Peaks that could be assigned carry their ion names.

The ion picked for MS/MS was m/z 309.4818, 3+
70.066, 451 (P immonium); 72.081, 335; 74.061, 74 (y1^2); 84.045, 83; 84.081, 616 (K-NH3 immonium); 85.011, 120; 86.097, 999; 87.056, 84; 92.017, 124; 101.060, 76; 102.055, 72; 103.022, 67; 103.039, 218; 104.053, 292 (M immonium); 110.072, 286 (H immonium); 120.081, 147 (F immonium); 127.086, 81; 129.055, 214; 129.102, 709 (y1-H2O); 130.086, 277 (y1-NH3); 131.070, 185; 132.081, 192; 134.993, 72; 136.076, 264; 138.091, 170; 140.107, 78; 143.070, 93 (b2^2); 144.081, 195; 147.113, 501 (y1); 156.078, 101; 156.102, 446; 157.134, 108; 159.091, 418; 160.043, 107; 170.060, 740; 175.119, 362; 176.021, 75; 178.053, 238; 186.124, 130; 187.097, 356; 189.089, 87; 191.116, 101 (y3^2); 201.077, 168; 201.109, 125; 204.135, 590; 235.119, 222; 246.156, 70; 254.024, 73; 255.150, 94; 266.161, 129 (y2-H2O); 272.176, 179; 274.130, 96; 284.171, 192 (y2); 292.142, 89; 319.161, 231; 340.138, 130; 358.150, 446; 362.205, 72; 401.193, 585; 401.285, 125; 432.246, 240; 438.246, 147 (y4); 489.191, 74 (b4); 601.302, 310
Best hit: HFGM[+15.9949]GPHK (leaning); or H[+15.9949]FGMGPHK (doubtful)
The doubt is over which residue is modified.
Protein match: Large ribosomal subunit protein eL18B (RPL18B, P0CX50)
Species: Saccharomyces cerevisiae
Neutral mass: 925.424 Da

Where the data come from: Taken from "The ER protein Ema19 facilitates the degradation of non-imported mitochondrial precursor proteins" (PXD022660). The study's record names Chlamydomonas reinhardtii and Saccharomyces cerevisiae. Enzyme used for proteolysis: trypsin. The instrument was Q Exactive HF. Peaks come from MaxQuant's processed lists, in which most multiply charged fragments are given as 1+.